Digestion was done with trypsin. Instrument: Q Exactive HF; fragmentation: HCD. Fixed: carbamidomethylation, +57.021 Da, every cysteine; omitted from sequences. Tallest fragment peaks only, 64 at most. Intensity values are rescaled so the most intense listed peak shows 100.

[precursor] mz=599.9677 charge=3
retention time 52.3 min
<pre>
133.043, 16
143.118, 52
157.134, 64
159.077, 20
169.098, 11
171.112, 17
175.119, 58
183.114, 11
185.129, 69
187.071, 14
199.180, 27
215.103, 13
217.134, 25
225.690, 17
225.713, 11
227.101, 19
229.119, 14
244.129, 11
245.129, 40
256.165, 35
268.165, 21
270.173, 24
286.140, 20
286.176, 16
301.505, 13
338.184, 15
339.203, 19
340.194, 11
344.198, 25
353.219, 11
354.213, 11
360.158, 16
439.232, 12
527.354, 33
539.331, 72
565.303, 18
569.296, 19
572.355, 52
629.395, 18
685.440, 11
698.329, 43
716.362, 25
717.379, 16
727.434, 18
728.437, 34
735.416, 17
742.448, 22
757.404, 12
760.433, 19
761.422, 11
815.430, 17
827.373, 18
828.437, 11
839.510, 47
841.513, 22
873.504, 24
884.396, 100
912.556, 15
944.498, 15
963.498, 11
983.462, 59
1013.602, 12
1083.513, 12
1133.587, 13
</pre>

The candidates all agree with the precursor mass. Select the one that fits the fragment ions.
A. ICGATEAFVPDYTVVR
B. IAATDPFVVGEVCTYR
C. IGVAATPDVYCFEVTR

(B)
Matches (b and y ions) = 1 for A, 12 for B and 2 for C.

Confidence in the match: confident
Fragment ions:
  133.043 C(cam) immonium
  157.134 a2
  175.119 y1
  185.129 b2
  244.129 internal AAT
  256.165 b3
  286.140 internal VGE
  338.184 y2
  339.203 b4-18
  344.198 internal PFV
  360.158 internal DPF
  439.232 y3
  569.296 b6
  698.329 y5
  716.362 b7
  815.430 b8
  827.373 y6
  884.396 y7
  983.462 y8